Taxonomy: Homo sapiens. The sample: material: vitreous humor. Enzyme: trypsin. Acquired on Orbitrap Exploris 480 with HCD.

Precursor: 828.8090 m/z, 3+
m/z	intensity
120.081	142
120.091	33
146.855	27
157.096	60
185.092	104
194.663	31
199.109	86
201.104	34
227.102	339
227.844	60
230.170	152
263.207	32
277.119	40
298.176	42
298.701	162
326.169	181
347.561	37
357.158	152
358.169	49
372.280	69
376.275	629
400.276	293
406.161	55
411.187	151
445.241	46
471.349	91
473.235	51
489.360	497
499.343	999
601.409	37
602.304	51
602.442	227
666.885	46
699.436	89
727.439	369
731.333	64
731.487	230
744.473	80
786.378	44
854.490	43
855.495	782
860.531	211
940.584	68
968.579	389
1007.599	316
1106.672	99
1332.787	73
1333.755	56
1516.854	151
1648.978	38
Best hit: (+229.16)-GIVPMQIPSPEVFEELIK(+229.16) [high]
PTMs: a TMT 6/10/11-plex tag on the N-terminus and a TMT 6/10/11-plex tag on K18
Chemical formula: C110[13C]8H192N22[15N]2O31S
Intensity explained: 86%
Protein: Retinol-binding protein 3 (RBP3, P10745)
Observed mass: 2483.405 Da
Peptide ends: one end was not made by the enzyme
Order not fixed by the main ion series: G1-I2, P4-M5, P8-S9, P10-E11
Peaks accounted for: y1 376.275, y2 489.360, y3 602.442, y4 731.487, y5 860.531, y6 1007.599, y7 1106.672, y9++ 666.885, y11 1516.854, b2 400.276, b3 499.343, b5 727.439, b6 855.495, b7 968.579, a2 372.280, a3 471.349, a7 940.584, int(PS-CO) 157.096, int(PS) 185.092, int(PE-CO) 199.109, int(PE) 227.102, int(FE) 277.119, int(IPS) 298.176, int(PEV) 326.169, int(PMQ) 357.158, int(FEE) 406.161, int(PSPE) 411.187, imm(F) 120.081, cleaved tag 230.170